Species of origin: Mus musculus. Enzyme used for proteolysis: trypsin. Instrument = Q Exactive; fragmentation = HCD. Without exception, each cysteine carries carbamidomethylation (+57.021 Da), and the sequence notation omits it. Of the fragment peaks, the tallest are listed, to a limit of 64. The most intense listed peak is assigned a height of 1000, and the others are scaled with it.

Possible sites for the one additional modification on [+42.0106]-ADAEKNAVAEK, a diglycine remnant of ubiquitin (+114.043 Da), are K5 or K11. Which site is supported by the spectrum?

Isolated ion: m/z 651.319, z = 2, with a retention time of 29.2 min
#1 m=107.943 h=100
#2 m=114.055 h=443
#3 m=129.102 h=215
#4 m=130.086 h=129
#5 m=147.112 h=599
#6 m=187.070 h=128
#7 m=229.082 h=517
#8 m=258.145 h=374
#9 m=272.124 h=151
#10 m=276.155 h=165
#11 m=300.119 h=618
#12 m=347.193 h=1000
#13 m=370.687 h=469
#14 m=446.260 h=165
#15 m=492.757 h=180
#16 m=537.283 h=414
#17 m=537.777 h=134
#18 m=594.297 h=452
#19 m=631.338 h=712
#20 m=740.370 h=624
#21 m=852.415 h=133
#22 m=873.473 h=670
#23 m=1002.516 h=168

The ions y1 at 147.112, y2 at 276.155 and y3 at 347.193 fit K5 and not K11. Site: K5. Peptide: [+42.0106]-ADAEK[+114.0429]NAVAEK.

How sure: 0.99
Fragment assignments: 347.19 -> y3, 631.34 -> y6, 873.47 -> y7, 300.12 -> b3, 147.11 -> y1, 229.08 -> b2, 114.06 -> b1, 537.28 -> y9^2+, 258.15 -> y2-H2O, 129.10 -> y1-H2O, 492.76 -> y8-H2O^2+, 1002.52 -> y8, 276.16 -> y2, 446.26 -> y4, 272.12 -> a3, 130.09 -> y1-NH3, 187.07 -> internal DA